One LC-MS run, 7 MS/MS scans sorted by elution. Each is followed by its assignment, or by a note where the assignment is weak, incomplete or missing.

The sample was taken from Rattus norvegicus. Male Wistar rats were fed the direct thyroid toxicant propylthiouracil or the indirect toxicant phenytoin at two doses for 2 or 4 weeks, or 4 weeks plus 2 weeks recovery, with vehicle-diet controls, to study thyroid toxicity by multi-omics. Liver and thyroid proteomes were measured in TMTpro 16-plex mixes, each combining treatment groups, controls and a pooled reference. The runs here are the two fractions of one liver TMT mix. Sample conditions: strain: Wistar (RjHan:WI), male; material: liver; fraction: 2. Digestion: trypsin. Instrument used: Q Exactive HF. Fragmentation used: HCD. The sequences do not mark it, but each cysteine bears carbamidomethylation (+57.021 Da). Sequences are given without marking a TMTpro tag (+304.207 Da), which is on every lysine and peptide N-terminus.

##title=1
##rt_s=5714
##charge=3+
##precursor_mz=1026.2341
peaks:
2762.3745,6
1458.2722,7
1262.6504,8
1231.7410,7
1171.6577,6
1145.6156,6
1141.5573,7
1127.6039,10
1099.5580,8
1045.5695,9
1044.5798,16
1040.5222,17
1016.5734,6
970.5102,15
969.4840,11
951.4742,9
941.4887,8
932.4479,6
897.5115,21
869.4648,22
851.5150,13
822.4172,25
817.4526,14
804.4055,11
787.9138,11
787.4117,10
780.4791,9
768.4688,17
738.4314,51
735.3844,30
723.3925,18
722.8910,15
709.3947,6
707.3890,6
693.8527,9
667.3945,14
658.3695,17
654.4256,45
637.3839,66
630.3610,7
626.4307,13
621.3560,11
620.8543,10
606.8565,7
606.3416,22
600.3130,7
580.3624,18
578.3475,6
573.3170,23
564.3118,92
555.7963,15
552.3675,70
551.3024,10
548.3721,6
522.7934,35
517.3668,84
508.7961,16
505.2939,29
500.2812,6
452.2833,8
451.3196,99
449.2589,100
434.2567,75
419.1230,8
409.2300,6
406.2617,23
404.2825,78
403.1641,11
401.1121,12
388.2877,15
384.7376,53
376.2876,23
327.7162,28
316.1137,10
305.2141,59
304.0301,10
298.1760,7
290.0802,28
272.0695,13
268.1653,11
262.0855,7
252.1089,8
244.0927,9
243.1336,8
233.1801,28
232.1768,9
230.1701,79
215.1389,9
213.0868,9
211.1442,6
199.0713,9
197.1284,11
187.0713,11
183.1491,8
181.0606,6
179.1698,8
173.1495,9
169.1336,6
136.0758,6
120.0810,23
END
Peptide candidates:
1. EATESFATSPLSYRPVAIALDTK isolated at M+1, probability 99%
Calculated monoisotopic mass: 3074.6785 Da; Taxon: Rattus norvegicus
Ion assignments: y1 451.3196, y2 552.3675, y3 667.3945, y4 780.4791, y5 851.5150, b1 434.2567, b2 505.2939, b3 606.3416, b4 735.3844, b5 822.4172, b6 969.4840, b7 1040.5222, b5-H2O 804.4055, b6-H2O 951.4742, a1 406.2617, a3 578.3475, a4 707.3890, a6 941.4887, internal PVA 268.1653, internal SPL 298.1760, internal PVAIA 452.2833, imm(F) 120.0810, imm(Y) 136.0758, cleaved tag 305.2141

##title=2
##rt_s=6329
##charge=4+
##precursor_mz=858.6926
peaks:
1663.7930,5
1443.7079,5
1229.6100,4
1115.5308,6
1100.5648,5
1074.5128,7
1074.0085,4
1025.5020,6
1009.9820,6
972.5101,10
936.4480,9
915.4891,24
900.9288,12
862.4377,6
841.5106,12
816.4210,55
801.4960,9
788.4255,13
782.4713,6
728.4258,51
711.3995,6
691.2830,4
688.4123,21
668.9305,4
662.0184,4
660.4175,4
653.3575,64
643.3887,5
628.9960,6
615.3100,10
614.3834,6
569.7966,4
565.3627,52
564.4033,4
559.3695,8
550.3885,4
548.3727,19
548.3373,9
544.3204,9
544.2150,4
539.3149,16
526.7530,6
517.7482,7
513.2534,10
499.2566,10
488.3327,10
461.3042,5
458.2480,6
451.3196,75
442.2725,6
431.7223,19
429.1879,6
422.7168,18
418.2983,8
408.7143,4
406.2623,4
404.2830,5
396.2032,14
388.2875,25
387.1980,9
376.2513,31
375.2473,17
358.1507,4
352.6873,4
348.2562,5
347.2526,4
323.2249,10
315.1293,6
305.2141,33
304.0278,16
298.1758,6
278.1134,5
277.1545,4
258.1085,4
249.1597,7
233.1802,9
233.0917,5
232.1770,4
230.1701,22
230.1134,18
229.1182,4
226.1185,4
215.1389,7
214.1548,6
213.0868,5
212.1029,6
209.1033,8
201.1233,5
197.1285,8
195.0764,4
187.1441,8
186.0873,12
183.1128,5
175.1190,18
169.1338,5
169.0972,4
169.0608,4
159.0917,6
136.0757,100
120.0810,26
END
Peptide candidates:
1. AYNYVGQEVDGYHAFQTLTQIYNK isolated at M+1, probability 70%
2. AYNYVGQEVDGYHAFQTLTQ[+0.9840]IYNK, probability 15%
3. AYNYVGQEVDGYHAFQ[+0.9840]TLTQIYNK, probability 10%
Ion assignments under the best match: y1 451.3196, y2 565.3627, y3 728.4258, y4 841.5106, b1 376.2513, b2 539.3149, b3 653.3575, b4 816.4210, b5 915.4891, b6 972.5101, b7 1100.5648, b8 1229.6100, b10 1443.7079, b12 1663.7930, b13²⁺ 900.9288, b14²⁺ 936.4480, b15²⁺ 1009.9820, b16²⁺ 1074.0085, y2-NH3 548.3373, y3-NH3 711.3995, b17-H2O²⁺ 1115.5308, a1 348.2562, a4 788.4255, internal GQ 186.0873, internal TL-CO 187.1441, internal TL-H2O 197.1285, internal EV-CO 201.1233, internal HA 209.1033, internal QT-H2O 212.1029, internal TL 215.1389, internal EV 229.1182, internal QT 230.1134, internal IY-CO 249.1597, internal QE 258.1085, internal IY 277.1545, internal YN 278.1134, internal GQE 315.1293, internal GYH 358.1507, internal GYHA 429.1879, imm(F) 120.0810, imm(Y) 136.0757, cleaved tag 305.2141, b16²⁺ iso1 1074.5128

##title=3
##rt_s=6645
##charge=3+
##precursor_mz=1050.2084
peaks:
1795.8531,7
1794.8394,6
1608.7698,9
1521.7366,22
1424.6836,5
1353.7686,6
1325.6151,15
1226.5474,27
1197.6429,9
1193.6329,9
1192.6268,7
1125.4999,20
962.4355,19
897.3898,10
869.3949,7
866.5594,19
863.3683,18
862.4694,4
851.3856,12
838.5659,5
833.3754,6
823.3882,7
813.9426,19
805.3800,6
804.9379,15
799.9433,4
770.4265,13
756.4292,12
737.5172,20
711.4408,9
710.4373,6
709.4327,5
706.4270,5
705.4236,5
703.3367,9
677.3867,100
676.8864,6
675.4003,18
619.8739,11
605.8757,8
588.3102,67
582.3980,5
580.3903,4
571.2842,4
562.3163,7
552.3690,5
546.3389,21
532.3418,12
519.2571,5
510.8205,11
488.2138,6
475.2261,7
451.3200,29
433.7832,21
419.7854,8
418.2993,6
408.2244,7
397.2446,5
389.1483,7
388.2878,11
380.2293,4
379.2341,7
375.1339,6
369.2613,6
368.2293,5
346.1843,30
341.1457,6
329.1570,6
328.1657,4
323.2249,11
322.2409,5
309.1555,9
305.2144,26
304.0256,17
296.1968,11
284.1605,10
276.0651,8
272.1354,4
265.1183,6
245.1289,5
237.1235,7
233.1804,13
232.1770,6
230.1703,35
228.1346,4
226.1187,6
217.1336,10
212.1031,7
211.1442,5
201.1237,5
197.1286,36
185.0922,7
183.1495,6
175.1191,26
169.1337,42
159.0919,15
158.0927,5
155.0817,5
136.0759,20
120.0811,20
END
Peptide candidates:
1. KEPGAFDWSPVVTYVCDLEGNR isolated at M+1, probability 99%
Calculated monoisotopic mass: 3146.5992 Da; Taxon: Rattus norvegicus
Ion assignments: y1 175.1191, y3 346.1843, y4 475.2261, y5 588.3102, y6 703.3367, y7 863.3683, y8 962.4355, y9 1125.4999, y10 1226.5474, y11 1325.6151, y12 1424.6836, y13 1521.7366, y14 1608.7698, y15 1794.8394, b1 737.5172, b1²⁺ 369.2613, b2 866.5594, b2²⁺ 433.7832, b4²⁺ 510.8205, b5²⁺ 546.3389, b6²⁺ 619.8739, b7 1353.7686, b7²⁺ 677.3867, b8²⁺ 770.4265, b9²⁺ 813.9426, b10²⁺ 862.4694, y1-NH3 158.0927, y2-NH3 272.1354, y3-NH3 329.1570, y5-NH3 571.2842, b9-H2O²⁺ 804.9379, a2 838.5659, internal PG 155.0817, internal PV-CO 169.1337, internal SP 185.0922, internal PV 197.1286, internal VT 201.1237, internal PGA 226.1187, internal TY-CO 237.1235, internal TY 265.1183, internal CD 276.0651, internal SPV 284.1605, internal PVV 296.1968, internal VCD 375.1339, internal DWS 389.1483, internal PVVT 397.2446, internal VCDL 488.2138, imm(F) 120.0811, imm(Y) 136.0759, imm(W) 159.0919, cleaved tag 305.2144, y15 iso1 1795.8531

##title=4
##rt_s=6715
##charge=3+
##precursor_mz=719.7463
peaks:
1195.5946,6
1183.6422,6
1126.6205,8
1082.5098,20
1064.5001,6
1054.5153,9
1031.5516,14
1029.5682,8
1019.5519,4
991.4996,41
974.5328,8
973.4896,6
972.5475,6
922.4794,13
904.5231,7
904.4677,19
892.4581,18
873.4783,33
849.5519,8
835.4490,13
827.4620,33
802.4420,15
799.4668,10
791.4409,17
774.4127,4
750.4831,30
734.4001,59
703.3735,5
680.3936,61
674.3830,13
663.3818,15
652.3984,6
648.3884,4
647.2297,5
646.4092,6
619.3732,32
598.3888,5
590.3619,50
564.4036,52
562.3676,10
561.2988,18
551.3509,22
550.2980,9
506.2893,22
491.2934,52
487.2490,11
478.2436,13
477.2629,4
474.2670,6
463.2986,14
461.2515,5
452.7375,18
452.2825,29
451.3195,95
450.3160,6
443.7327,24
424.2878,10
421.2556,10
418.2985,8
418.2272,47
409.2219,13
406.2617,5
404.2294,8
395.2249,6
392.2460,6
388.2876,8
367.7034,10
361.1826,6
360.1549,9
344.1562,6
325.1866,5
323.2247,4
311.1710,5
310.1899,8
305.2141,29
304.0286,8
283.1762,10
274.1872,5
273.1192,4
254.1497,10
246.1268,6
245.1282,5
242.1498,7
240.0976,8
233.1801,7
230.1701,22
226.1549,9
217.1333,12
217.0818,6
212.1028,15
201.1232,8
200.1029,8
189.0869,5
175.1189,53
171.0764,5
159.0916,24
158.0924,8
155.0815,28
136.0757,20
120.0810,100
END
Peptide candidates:
1. SGGLDTSCILVWLK, probability 99%
Calculated monoisotopic mass: 2156.2161 Da; Taxon: Rattus norvegicus; Cleavage: one end was not made by the enzyme
Ion assignments: y1 451.3195, y2 564.4036, y3 750.4831, y4 849.5519, b1 392.2460, b3 506.2893, b4 619.3732, b5 734.4001, b6 835.4490, b7 922.4794, b8 1082.5098, b9 1195.5946, b7-H2O 904.4677, b8-H2O 1064.5001, a8 1054.5153, imm(W) 159.0916, cleaved tag 305.2141

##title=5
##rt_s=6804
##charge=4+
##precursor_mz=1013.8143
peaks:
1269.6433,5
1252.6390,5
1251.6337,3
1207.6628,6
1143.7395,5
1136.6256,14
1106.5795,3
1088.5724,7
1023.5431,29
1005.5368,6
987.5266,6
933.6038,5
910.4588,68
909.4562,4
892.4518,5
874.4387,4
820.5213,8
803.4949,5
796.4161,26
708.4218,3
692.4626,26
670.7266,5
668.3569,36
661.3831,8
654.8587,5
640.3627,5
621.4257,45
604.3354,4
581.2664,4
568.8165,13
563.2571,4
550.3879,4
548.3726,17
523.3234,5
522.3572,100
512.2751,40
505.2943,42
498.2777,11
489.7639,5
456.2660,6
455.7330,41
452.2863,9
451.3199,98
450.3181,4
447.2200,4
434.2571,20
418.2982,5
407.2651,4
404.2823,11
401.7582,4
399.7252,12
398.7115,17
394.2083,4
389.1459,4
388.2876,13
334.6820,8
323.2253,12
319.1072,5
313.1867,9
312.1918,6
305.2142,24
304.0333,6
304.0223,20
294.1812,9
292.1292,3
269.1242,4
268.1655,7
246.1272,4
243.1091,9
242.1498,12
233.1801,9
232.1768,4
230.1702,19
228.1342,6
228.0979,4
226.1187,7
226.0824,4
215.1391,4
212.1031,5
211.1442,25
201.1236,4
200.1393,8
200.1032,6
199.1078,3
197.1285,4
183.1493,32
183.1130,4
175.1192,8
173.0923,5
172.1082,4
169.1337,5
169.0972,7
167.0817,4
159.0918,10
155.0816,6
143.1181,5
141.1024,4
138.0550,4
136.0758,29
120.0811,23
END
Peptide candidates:
1. EAYQNILATGCIPLTLGGDHTITYPILQAVAK isolated at M+2, probability 90%
Calculated monoisotopic mass: 4049.2157 Da; Taxon: Rattus norvegicus
Ion assignments: y1 451.3199, y2 522.3572, y3 621.4257, y4 692.4626, y5 820.5213, y6 933.6038, y8 1143.7395, b1 434.2571, b2 505.2943, b3 668.3569, b4 796.4161, b5 910.4588, b6 1023.5431, b7 1136.6256, b8 1207.6628, y5-NH3 803.4949, b5-H2O 892.4518, b6-H2O 1005.5368, a3 640.3627, internal AT-H2O 155.0816, internal QA-CO 172.1082, internal AT 173.0923, internal IP-CO 183.1493, internal LT-H2O 197.1285, internal QA 200.1032, internal NI-CO 200.1393, internal IP 211.1442, internal LT 215.1391, internal NI 228.1342, internal LQ 242.1498, internal QN 243.1091, internal YQ 292.1292, internal PLT-H2O 294.1812, internal PLT 312.1918, internal LQA 313.1867, internal TGC 319.1072, internal PILQ 452.2863, internal PILQA 523.3234, imm(Y) 136.0758, cleaved tag 305.2142

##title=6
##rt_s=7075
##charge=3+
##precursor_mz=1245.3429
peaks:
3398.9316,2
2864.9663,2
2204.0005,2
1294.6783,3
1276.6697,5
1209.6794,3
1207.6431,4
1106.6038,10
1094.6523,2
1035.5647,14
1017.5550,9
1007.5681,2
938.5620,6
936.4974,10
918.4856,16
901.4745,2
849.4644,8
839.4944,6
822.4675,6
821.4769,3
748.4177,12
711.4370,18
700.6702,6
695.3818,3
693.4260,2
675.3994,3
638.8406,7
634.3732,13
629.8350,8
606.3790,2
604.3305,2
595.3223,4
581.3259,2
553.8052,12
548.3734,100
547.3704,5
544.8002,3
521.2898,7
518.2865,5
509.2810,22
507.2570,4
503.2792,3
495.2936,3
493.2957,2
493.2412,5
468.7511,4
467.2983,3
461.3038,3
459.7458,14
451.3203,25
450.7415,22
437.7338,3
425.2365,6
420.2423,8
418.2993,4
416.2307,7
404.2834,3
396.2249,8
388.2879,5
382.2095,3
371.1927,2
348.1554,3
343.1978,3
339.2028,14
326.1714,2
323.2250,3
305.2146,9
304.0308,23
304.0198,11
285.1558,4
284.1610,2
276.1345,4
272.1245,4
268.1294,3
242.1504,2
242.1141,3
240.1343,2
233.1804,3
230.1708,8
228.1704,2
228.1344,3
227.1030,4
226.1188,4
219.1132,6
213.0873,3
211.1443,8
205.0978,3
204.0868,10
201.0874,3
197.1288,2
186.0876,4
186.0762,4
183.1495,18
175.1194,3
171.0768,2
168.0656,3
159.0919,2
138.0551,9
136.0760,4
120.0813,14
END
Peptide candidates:
1. DTLNTSVATSIAGFFAEPIQGVN[+0.9840]GVVQYPK isolated at M+1, probability 85%
Calculated monoisotopic mass: 3731.9907 Da; Taxon: Rattus norvegicus
Ion assignments: y1 451.3203, y2 548.3734, y3 711.4370, y4 839.4944, y5 938.5620, y7 1094.6523, y8 1209.6794, b1 420.2423, b2 521.2898, b3 634.3732, b4 748.4177, b5 849.4644, b6 936.4974, b7 1035.5647, b8 1106.6038, b9 1207.6431, b10 1294.6783, y3-H2O 693.4260, y4-NH3 822.4675, b2-H2O 503.2792, b6-H2O 918.4856, b7-H2O 1017.5550, b10-H2O 1276.6697, a2 493.2957, a3 606.3790, a7 1007.5681, internal PI-CO 183.1495, internal QG 186.0876, internal AE 201.0874, internal GF 205.0978, internal PI 211.1443, internal FA 219.1132, internal EP 227.1030, internal LN 228.1344, internal IQ 242.1504, internal GVN[+0.9840] 272.1245, internal AGF 276.1345, internal QGV 285.1558, internal PIQ 339.2028, internal FAE 348.1554, internal VN[+0.9840]GV 371.1927, internal PIQG 396.2249, internal PIQGV 495.2936, imm(F) 120.0813, imm(Y) 136.0760, cleaved tag 305.2146

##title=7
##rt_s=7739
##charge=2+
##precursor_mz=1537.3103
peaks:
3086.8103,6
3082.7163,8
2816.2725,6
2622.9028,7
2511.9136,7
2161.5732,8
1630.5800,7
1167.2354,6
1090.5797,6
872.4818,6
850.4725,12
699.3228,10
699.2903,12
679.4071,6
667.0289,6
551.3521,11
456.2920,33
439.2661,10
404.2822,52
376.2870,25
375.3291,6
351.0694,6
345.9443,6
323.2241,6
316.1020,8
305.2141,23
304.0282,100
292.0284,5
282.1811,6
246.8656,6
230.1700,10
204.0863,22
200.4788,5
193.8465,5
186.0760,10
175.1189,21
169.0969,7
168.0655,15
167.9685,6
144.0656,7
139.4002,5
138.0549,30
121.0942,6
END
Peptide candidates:
1. VFQGNANYAENFIQSIVSTVEPALR isolated at M+2, probability 85%
Calculated monoisotopic mass: 3070.6048 Da; Taxon: Rattus norvegicus
Ion assignments: y1 175.1189, y4 456.2920, y8 872.4818, b1 404.2822, b2 551.3521, b3 679.4071, b5 850.4725, y4-NH3 439.2661, a1 376.2870, internal PAL 282.1811, cleaved tag 305.2141